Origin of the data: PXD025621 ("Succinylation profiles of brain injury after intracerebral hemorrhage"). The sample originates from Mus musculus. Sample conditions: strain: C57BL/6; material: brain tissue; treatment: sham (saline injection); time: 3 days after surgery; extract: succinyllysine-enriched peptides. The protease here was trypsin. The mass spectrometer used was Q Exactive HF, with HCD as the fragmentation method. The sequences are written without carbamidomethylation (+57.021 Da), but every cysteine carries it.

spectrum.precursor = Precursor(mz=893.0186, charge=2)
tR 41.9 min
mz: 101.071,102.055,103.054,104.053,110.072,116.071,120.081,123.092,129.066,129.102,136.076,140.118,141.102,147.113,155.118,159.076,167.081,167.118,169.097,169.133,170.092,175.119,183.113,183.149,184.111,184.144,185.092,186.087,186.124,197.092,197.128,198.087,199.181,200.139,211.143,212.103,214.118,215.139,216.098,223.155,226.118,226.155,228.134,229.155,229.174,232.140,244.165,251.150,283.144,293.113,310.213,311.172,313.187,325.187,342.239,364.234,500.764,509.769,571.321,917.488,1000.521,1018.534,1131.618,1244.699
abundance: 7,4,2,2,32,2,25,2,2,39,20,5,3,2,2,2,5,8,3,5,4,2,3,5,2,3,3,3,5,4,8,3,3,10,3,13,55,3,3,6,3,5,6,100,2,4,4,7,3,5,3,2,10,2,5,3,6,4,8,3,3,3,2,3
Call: unknown